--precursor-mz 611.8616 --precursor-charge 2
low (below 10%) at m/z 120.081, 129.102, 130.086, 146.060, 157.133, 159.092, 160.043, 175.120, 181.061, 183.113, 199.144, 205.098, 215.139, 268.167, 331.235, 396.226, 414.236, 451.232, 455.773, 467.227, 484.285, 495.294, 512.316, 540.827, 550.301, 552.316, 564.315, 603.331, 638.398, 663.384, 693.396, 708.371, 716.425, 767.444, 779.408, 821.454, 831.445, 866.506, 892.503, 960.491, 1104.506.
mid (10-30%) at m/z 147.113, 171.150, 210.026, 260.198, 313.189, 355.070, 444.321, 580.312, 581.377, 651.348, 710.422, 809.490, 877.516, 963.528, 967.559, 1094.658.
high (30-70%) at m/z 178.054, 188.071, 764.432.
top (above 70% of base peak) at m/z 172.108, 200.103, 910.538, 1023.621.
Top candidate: (cam)-AAITVEHLAIK
Est. probability: 80%
Close rivals: another sequence or form, probability 20%
Neutral mass: 1221.709 Da
Fragment matches: 147.11 y1 +K | 260.20 y2 +I | 331.24 y3 +A | 444.32 y4 +L | 581.38 y5 +H | 710.42 y6 +E | 809.49 y7 +V | 910.54 y8 +T | 455.77 y8^2 | 1023.62 y9 +I | 512.32 y9^2 | 1094.66 y10 +A | 200.10 b2 +(cam)-AA | 313.19 b3 +I | 414.24 b4 +T | 779.41 b7 +VEH | 963.53 b9 +LA | 129.10 y1-H2O | 130.09 y1-NH3 | 693.40 y6-NH3 | 396.23 b4-H2O | 495.29 b5-H2O | 172.11 a2 | 215.14 int(IT) | 451.23 int(EHLA) | 467.23 int(TVEH)

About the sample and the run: Origin (species): Mus musculus. The sample: strain: EGFP-SSC cell line; material: spermatogonial stem cell lysate; time: 48 h differentiation co-culture; extract: biotin-streptavidin peptide pull-down, on-bead digest. Digestion protease: trypsin. The instrument used was Orbitrap Fusion Lumos. Fragment peaks have been charge-reduced to 1+ wherever their charge could be determined.